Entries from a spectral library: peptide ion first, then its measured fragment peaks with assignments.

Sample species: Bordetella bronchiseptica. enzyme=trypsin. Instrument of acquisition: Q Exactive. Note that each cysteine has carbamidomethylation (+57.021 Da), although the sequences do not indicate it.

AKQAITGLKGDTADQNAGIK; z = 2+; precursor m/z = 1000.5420
mass_to_charge:100.264 height:17
mass_to_charge:101.072 height:27 label:imm Q
mass_to_charge:107.244 height:14
mass_to_charge:123.249 height:20
mass_to_charge:129.103 height:100 label:y1-18
mass_to_charge:130.087 height:23 label:y1-17
mass_to_charge:147.113 height:57 label:y1
mass_to_charge:175.120 height:46
mass_to_charge:200.103 height:33
mass_to_charge:200.140 height:25 label:b2
mass_to_charge:313.187 height:22 label:internal QAI
mass_to_charge:317.220 height:40 label:y3
mass_to_charge:328.199 height:36 label:b3
mass_to_charge:356.191 height:20 label:internal NAGI
mass_to_charge:399.235 height:39 label:b4
mass_to_charge:418.678 height:17
mass_to_charge:484.325 height:31 label:a5
mass_to_charge:512.320 height:45 label:b5
mass_to_charge:557.857 height:22
mass_to_charge:607.321 height:41
mass_to_charge:630.358 height:50 label:y6
mass_to_charge:659.372 height:23
mass_to_charge:673.103 height:28
mass_to_charge:786.039 height:20
mass_to_charge:911.546 height:25
mass_to_charge:917.468 height:24 label:y9
mass_to_charge:937.416 height:65
mass_to_charge:957.544 height:27
mass_to_charge:965.226 height:21
mass_to_charge:967.474 height:24
mass_to_charge:1034.514 height:59
mass_to_charge:1089.511 height:81 label:y11
mass_to_charge:1090.532 height:37
mass_to_charge:1217.597 height:36
mass_to_charge:1306.676 height:26
mass_to_charge:1387.690 height:38
mass_to_charge:1488.758 height:58 label:y15
mass_to_charge:1489.783 height:32
mass_to_charge:1636.659 height:25
Reliability: confident